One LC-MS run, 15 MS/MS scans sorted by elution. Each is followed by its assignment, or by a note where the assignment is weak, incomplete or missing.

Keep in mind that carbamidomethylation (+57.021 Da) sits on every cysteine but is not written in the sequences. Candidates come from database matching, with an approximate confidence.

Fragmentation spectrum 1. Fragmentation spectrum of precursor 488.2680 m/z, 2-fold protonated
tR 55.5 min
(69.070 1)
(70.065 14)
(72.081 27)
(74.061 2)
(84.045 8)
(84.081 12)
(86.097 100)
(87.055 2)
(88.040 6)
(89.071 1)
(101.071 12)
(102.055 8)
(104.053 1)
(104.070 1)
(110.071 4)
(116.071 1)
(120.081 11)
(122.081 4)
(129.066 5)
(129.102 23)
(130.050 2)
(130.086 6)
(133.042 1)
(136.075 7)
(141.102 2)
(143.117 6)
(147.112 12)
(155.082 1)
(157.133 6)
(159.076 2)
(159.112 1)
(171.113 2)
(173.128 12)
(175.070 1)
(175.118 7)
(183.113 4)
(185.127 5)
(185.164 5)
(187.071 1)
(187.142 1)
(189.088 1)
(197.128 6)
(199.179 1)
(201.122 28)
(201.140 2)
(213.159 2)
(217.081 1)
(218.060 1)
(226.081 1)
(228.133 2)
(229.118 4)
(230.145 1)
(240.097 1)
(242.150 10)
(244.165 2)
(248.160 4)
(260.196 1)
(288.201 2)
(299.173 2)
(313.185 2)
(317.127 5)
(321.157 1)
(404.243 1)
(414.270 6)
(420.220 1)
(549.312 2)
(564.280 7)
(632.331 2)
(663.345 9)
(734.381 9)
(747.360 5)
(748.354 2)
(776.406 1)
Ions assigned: 147.11 = y1, 248.16 = y2, 404.24 = y4, 564.28 = y5, 663.35 = y6, 734.38 = y7, 129.07 = b2, 242.15 = b3, 313.19 = b4, 129.10 = y1-18, 130.09 = y1-17, 230.15 = y2-18, 101.07 = a2, 143.12 = internal AV-28, 157.13 = internal AL-28, 171.11 = internal AV, 173.13 = internal VT-28, 183.11 = internal VT-18, 185.13 = internal AL, 201.12 = internal VT, 218.06 = internal CG, 317.13 = internal VCG, 72.08 = immonium V, 74.06 = immonium T, 84.08 = immonium K-17, 86.10 = immonium L/I, 133.04 = immonium C(cam)
Rank 1: GALAVCGVTK
Certainty: 0.95
Mods: only the fixed ones | Calculated monoisotopic mass: 974.5219 Da | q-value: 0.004

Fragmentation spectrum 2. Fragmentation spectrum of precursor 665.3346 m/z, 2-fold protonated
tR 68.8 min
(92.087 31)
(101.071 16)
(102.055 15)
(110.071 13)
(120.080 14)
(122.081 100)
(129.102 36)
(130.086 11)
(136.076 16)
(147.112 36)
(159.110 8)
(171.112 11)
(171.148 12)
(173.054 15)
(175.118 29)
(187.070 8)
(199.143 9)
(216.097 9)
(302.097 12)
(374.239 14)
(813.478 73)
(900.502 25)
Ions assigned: 147.11 = y1, 374.24 = y3, 813.48 = y8, 900.50 = y9, 173.05 = b2, 302.10 = b3, 129.10 = y1-18, 130.09 = y1-17, 101.07 = immonium Q, 102.06 = immonium E
Rank 1: DGEQSPGATLNIK
Certainty: 0.99
Mods: none | Calculated monoisotopic mass: 1328.6572 Da | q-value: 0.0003

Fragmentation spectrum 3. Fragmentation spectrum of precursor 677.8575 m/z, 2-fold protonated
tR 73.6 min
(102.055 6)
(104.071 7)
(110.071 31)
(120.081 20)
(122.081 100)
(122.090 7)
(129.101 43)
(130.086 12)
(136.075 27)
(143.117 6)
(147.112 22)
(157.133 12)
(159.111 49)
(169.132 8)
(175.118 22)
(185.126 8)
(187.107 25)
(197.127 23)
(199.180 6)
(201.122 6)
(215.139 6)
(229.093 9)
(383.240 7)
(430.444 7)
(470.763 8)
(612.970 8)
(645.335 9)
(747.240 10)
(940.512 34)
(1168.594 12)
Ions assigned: 147.11 = y1, 383.24 = y3, 645.34 = y5, 940.51 = y8, 470.76 = y8^2, 1168.59 = y11, 187.11 = b2, 129.10 = y1-18, 130.09 = y1-17, 159.11 = a2, 169.13 = internal PV-28, 197.13 = internal PV, 229.09 = internal GGN, 110.07 = immonium H, 120.08 = immonium F
Rank 1: SVGGNPVVFDHVK
Certainty: 0.80

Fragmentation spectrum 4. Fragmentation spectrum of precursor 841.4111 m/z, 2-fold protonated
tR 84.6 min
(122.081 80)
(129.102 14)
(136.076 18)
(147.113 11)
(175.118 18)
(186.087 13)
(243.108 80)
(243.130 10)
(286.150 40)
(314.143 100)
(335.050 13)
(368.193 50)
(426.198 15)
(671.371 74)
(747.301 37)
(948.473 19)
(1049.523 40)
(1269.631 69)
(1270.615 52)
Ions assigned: 147.11 = y1, 671.37 = y6, 948.47 = y8, 1049.52 = y9, 243.11 = b3, 314.14 = b4, 129.10 = y1-18, 286.15 = a4, 186.09 = internal AN, 426.20 = internal PDNV, 136.08 = immonium Y
Rank 1: GANAVGYTNYPDNVVK
Certainty: 0.90
Mods: none | Calculated monoisotopic mass: 1680.8107 Da | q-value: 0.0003

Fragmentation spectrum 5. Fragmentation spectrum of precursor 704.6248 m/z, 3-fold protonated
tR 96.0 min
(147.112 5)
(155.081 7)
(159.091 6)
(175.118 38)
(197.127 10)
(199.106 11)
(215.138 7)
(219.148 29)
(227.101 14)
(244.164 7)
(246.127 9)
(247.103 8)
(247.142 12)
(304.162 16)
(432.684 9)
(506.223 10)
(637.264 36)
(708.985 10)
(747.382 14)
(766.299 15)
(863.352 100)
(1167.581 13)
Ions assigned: 175.12 = y1, 506.22 = y4, 637.26 = y5, 766.30 = y6, 863.35 = y7, 247.14 = b2, 304.16 = b3, 219.15 = a2, 199.11 = internal PE-28, 227.10 = internal PE
Rank 1: FVGLACDEDNQPEMSEDR
Certainty: 0.90
Mods: only the fixed ones | Calculated monoisotopic mass: 2110.8572 Da | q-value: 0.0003

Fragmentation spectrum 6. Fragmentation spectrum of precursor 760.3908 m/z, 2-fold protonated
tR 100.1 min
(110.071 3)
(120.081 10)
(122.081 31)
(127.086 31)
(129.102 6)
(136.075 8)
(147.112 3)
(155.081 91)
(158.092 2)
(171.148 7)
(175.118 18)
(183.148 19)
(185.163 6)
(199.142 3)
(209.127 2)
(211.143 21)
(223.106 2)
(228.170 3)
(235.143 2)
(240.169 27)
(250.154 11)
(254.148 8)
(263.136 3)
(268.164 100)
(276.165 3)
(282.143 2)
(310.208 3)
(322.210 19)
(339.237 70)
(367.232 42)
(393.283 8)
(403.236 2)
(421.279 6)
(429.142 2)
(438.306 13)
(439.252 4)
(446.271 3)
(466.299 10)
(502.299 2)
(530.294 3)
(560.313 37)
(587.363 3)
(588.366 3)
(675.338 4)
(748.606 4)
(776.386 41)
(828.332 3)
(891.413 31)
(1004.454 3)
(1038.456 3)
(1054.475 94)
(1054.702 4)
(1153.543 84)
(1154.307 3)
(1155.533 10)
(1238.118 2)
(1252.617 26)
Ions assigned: 175.12 = y1, 276.17 = y2, 446.27 = y4, 560.31 = y5, 675.34 = y6, 776.39 = y7, 891.41 = y8, 1054.48 = y9, 1153.54 = y10, 1252.62 = y11, 155.08 = b2, 268.16 = b3, 367.23 = b4, 466.30 = b5, 158.09 = y1-17, 250.15 = b3-18, 127.09 = a2, 240.17 = a3, 339.24 = a4, 438.31 = a5, 171.15 = internal VV-28, 183.15 = internal PL-28, 199.14 = internal VV, 211.14 = internal PL, 235.14 = internal VY-28, 263.14 = internal VY, 310.21 = internal PLV, 136.08 = immonium Y
Rank 1: GPLVVYDTDNGITR
Certainty: 0.99
Mods: none | Calculated monoisotopic mass: 1518.7678 Da | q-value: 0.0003

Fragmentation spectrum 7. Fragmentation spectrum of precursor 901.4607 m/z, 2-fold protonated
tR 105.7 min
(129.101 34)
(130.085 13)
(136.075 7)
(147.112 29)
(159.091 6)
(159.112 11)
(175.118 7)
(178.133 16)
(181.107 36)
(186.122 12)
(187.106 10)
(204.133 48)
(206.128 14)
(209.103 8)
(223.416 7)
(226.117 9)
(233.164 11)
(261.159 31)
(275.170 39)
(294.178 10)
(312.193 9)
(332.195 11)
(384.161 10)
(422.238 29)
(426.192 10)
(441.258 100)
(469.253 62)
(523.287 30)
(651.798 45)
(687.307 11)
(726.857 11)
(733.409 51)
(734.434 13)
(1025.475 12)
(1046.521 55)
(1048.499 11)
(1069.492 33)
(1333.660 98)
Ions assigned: 147.11 = y1, 204.13 = y2, 275.17 = y3, 422.24 = y4, 523.29 = y5, 1333.66 = y13, 261.16 = b2, 332.20 = b3, 469.25 = b4, 1069.49 = b10, 129.10 = y1-18, 130.09 = y1-17, 186.12 = y2-18, 187.11 = y2-17, 726.86 = y14-18^2, 233.16 = a2, 441.26 = a4, 181.11 = internal AH-28, 209.10 = internal AH, 294.18 = internal TPI-18, 312.19 = internal TPI
Rank 1: LFAHPSEEGTPITFAGK
Certainty: 0.99
Mods: none | Calculated monoisotopic mass: 1800.9046 Da | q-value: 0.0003

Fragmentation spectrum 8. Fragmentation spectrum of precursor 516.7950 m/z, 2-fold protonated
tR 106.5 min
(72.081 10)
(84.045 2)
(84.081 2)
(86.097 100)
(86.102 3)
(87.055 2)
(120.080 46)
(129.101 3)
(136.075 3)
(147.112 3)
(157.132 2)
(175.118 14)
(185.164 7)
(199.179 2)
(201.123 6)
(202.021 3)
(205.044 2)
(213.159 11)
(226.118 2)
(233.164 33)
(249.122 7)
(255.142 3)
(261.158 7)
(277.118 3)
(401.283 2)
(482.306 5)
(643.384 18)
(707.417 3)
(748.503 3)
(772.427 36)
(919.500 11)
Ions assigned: none
Rank 1: no reliable match

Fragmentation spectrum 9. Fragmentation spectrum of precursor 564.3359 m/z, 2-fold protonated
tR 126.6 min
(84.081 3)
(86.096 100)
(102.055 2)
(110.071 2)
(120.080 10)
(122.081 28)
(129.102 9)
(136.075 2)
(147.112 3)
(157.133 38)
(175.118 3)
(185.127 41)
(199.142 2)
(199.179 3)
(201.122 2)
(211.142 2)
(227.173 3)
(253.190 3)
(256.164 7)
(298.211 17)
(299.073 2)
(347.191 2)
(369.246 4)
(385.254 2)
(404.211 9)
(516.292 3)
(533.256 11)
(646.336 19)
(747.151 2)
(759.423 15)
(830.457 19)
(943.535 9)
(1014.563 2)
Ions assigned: 147.11 = y1, 404.21 = y4, 533.26 = y5, 646.34 = y6, 759.42 = y7, 830.46 = y8, 943.54 = y9, 1014.56 = y10, 185.13 = b2, 298.21 = b3, 369.25 = b4, 129.10 = y1-18, 201.12 = y2-17, 157.13 = a2, 199.18 = internal IL-28, 227.17 = internal IL, 256.16 = internal AIA, 84.08 = immonium K-17, 86.10 = immonium L/I, 102.06 = immonium E
Rank 1: LAIAILEEGAK
Certainty: 0.99
Mods: none | Calculated monoisotopic mass: 1126.6598 Da | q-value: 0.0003

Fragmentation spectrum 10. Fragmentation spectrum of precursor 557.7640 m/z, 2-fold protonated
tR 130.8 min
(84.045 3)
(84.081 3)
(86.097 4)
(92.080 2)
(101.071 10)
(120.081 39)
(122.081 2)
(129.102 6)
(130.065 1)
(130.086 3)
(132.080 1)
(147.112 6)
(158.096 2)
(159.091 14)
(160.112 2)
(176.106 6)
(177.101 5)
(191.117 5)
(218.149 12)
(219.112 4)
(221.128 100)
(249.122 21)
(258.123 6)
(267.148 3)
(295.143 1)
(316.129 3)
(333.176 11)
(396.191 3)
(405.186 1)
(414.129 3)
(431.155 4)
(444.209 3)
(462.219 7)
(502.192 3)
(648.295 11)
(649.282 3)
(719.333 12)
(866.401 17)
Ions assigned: 147.11 = y1, 218.15 = y2, 719.33 = y7, 866.40 = y8, 249.12 = b2, 396.19 = b3, 129.10 = y1-18, 130.09 = y1-17, 221.13 = a2, 84.08 = immonium K-17, 120.08 = immonium F
Rank 1: FTFSANDNAK
Certainty: 0.90
Mods: none | Calculated monoisotopic mass: 1113.5091 Da | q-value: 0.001

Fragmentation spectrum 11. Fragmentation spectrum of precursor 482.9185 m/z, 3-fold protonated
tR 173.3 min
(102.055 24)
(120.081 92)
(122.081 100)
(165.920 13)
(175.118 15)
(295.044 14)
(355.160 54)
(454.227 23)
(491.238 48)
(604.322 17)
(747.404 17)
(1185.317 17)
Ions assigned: 175.12 = y1, 491.24 = y4, 604.32 = y5, 355.16 = b4, 454.23 = b5, 102.06 = immonium E, 120.08 = immonium F
Rank 1: DPAAVLFEINMAR
Certainty: 0.90
Mods: none | Calculated monoisotopic mass: 1445.7337 Da | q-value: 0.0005

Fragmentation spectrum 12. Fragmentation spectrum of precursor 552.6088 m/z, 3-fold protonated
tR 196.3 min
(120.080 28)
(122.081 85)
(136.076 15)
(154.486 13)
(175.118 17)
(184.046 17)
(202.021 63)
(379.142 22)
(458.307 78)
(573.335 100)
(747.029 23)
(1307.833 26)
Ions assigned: 175.12 = y1, 458.31 = y4, 573.34 = y5, 379.14 = b3, 120.08 = immonium F, 136.08 = immonium Y
Rank 1: AFCYVDDLVDGLIR
Certainty: 0.90
Mods: only the fixed ones | Calculated monoisotopic mass: 1654.8025 Da | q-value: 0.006

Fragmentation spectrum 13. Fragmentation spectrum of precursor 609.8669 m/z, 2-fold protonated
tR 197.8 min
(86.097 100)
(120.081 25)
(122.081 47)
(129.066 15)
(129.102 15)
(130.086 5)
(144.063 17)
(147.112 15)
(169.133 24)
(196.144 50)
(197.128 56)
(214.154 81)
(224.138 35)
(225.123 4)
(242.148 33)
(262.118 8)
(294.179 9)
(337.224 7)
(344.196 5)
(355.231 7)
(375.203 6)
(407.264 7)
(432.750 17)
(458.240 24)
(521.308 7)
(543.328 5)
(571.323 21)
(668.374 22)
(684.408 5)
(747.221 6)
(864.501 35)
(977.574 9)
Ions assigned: 147.11 = y1, 294.18 = y2, 407.26 = y3, 521.31 = y4, 668.37 = y5, 864.50 = y7, 432.75 = y7^2, 977.57 = y8, 242.15 = b2, 355.23 = b3, 129.10 = y1-18, 130.09 = y1-17, 224.14 = b2-18, 225.12 = b2-17, 337.22 = b3-18, 214.15 = a2, 169.13 = internal PV-28, 197.13 = internal PV, 262.12 = internal FN, 344.20 = internal PVF, 375.20 = internal FNI, 458.24 = internal PVFN, 571.32 = internal PVFNI, 86.10 = immonium L/I, 120.08 = immonium F
Rank 1: QILPVFNIFK
Certainty: 0.99
Mods: none | Calculated monoisotopic mass: 1217.7172 Da | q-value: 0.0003

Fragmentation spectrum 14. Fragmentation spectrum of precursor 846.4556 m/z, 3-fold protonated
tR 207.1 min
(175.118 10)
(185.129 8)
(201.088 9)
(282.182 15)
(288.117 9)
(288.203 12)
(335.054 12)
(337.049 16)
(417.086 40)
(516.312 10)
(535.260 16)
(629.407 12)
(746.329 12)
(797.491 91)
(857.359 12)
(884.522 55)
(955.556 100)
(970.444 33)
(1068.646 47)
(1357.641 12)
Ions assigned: 175.12 = y1, 288.20 = y2, 516.31 = y4, 629.41 = y5, 797.49 = y7, 884.52 = y8, 955.56 = y9, 1068.65 = y10, 201.09 = b2, 857.36 = b9, 970.44 = b10, 185.13 = internal AL, 282.18 = internal PAL, 288.12 = internal SEA
Rank 1: AEGEAEAAQLVSEALIASPALVELR
Certainty: 0.90
Mods: none | Calculated monoisotopic mass: 2536.3384 Da | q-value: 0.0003

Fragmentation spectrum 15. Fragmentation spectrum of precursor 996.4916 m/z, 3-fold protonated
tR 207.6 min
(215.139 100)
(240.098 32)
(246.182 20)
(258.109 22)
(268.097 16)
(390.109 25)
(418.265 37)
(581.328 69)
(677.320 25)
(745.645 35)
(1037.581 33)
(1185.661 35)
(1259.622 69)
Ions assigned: 246.18 = y2, 418.27 = y4, 581.33 = y5, 1037.58 = y9, 215.14 = b2, 240.10 = internal EQ-18, 258.11 = internal EQ, 390.11 = internal CND
Rank 1: TLEQACNDVLDKADTEFTEILYTAVK
Certainty: 0.60

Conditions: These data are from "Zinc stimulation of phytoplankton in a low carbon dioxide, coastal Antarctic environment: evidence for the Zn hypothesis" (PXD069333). Shipboard incubation experiments with natural coastal Antarctic phytoplankton communities tested whether zinc, iron and vitamin B12 limit growth. Seawater was amended with iron, zinc, B12, combinations, or the iron chelator desferrioxamine B, and the biomass was analysed by metaproteomics to detect zinc and iron stress proteins. Conditions of this sample: organism: marine phytoplankton community (marine metagenome); material: seawater particulate biomass on GFF filter; setting: coastal Antarctic surface ocean, shipboard incubation. The digest was prepared with trypsin. The mass spectrometer used for acquisition was Orbitrap Fusion.